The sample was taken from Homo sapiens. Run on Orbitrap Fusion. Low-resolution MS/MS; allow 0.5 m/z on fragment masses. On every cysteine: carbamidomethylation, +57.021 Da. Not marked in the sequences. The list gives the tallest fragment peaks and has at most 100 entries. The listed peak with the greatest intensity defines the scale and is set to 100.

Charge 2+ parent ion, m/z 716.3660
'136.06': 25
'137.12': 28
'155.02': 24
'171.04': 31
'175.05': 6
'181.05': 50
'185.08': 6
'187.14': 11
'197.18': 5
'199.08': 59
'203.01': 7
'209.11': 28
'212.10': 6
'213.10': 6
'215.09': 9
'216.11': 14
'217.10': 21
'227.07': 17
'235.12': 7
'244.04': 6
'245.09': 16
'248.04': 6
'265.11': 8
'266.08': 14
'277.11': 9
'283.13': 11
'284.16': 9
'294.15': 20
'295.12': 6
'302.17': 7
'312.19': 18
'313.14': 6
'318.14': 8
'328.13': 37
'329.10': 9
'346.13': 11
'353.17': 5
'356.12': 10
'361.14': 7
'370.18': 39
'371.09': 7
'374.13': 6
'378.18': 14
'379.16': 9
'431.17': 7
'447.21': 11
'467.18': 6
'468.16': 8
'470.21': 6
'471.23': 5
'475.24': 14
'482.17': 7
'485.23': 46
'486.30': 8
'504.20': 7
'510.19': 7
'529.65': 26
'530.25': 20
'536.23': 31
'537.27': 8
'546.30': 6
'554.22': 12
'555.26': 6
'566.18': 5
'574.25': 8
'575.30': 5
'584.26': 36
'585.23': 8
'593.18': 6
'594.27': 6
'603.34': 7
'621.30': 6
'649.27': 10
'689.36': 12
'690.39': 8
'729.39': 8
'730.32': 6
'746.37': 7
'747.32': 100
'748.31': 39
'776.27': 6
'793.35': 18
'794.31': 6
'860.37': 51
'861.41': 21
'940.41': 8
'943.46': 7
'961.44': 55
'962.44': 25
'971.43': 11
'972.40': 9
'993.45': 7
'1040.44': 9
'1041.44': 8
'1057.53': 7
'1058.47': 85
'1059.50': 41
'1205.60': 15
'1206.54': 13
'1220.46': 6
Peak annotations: 155.02 is y1 +K[Label:13C(6)15N(2)], 283.13 is y2 +Q, 370.18 is y3 +S, 485.23 is y4 +D, 584.26 is y5 +V, 747.32 is y6 +Y, 860.37 is y7 +I, 961.44 is y8 +T, 1058.47 is y9 +P, 529.65 is y9 2+, 1205.60 is y10 +F, 603.34 is y10 2+, 227.07 is b2 +EP, 374.13 is b3 +F, 137.12 is y1-H2O, 265.11 is y2-H2O, 266.08 is y2-NH3, 353.17 is y3-NH3, 467.18 is y4-H2O, 468.16 is y4-NH3, 566.18 is y5-H2O, 943.46 is y8-H2O, 209.11 is b2-H2O, 356.12 is b3-H2O, 554.22 is b5-H2O, 199.08 is a2, 346.13 is a3, 136.06 is imm Y, 371.09 is y3 M+1, 486.30 is y4 M+1, 555.26 is b5-H2O M+1, 585.23 is y5 M+1, 748.31 is y6 M+1, 861.41 is y7 M+1, 962.44 is y8 M+1, 1059.50 is y9 M+1, 1206.54 is y10 M+1
Putative peptide: EPFPTIYVDSQK[Label:13C(6)15N(2)]
How sure: secure
Calculated monoisotopic mass: 1430.7173 Da; Error: +0.1 ppm; Explained intensity: 58%; Protein: Asparagine--tRNA ligase, cytoplasmic (NARS1, O43776); Protein positions: 39-50; Species: Homo sapiens; Precursor neutral mass: 1430.717 Da; Residues whose order the peaks leave open: E1-P2